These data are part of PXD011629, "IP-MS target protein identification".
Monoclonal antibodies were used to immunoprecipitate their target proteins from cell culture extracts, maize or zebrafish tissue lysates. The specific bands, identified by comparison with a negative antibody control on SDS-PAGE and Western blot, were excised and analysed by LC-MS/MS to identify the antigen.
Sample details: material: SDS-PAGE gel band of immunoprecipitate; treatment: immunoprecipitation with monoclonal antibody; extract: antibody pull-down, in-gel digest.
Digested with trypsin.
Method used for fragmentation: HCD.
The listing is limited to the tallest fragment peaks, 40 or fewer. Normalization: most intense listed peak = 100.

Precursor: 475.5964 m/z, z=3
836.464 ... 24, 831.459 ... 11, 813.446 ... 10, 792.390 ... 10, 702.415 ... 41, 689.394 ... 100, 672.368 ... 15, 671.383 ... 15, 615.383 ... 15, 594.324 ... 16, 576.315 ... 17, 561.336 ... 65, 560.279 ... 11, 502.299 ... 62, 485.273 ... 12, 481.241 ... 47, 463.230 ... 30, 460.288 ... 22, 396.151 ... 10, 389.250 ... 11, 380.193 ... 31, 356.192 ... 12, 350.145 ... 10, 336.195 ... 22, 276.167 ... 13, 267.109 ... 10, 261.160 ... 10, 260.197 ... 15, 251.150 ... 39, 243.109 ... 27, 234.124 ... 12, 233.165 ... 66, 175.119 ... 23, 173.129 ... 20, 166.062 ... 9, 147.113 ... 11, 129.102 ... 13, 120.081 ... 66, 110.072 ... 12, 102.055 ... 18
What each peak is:
- 147.113: y1 +K
- 260.197: y2 +L
- 502.299: y4 +NQ
- 615.383: y5 +I
- 702.415: y6 +S
- 831.459: y7 +E
- 251.150: b2 +IH
- 380.193: b3 +E
- 481.241: b4 +T
- 594.324: b5 +I
- 129.102: y1-H2O
- 485.273: y4-NH3
- 813.446: y7-H2O
- 463.230: b4-H2O
- 576.315: b5-H2O
- 792.390: b7-H2O
- 356.192: internal INQ
- 102.055: imm E
- 110.072: imm H
Top candidate: IHETIESINQLK
Conf.: high, 99%
Modified residues: none; Calculated monoisotopic mass: 1423.7671 Da; Precursor error: +0.2 ppm; Bonds covered: 9 of 11; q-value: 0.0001